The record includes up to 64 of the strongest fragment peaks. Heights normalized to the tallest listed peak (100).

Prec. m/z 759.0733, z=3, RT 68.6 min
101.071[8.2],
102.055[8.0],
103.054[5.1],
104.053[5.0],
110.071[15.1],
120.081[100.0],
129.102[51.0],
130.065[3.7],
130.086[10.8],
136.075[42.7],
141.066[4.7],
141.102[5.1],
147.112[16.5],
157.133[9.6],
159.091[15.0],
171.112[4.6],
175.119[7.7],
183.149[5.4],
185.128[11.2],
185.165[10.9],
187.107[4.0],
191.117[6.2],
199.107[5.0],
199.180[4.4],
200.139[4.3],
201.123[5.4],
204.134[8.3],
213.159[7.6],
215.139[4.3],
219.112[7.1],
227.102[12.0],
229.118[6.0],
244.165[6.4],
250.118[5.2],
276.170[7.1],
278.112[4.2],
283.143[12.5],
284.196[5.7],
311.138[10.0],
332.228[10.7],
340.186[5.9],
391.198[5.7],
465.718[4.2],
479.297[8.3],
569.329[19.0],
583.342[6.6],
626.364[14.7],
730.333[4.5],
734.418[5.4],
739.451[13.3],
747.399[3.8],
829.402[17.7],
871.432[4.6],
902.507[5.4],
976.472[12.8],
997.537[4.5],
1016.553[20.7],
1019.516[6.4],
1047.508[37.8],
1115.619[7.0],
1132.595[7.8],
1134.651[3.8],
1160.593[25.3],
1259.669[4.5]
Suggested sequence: ELDRDTVFALVNYIFFKGK
Est. probability: 99%
Mass error: -3.0 ppm
Explained intensity: 74%
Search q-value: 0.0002
Measured neutral mass: 2274.198 Da
Fragment matches:
147.112 y1 +K
204.134 y2 +G
332.228 y3 +K
479.297 y4 +F
626.364 y5 +F
739.451 y6 +I
902.507 y7 +Y
1016.553 y8 +N
1115.619 y9 +V
730.333 b6
829.402 b7 +V
976.472 b8 +F
1047.508 b9 +A
1160.593 b10 +L
1259.669 b11 +V
129.102 y1-H2O
130.086 y1-NH3
187.107 y2-NH3
102.055 a1
215.139 a2
1019.516 a9
1132.595 a10
157.133 int AL-CO
185.128 int AL
185.165 int LV-CO
191.117 int FA-CO
201.123 int TV
213.159 int LV
219.112 int FA
229.118 int LD
250.118 int NY-CO
276.170 int FK
278.112 int NY
284.196 int ALV
391.198 int NYI
120.081 imm. F
136.075 imm. Y

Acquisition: Species in the dataset: Homo sapiens and Mycobacterium tuberculosis H37Rv. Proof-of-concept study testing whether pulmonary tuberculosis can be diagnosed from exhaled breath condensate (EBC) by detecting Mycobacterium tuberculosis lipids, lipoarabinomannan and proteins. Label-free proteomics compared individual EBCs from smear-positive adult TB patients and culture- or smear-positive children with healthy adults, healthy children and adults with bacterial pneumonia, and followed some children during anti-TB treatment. Conditions of this sample: material: exhaled breath condensate; extract: total protein, trypsin digest. Proteins were subjected to digestion with trypsin. Spectra were acquired on Q Exactive HF-X.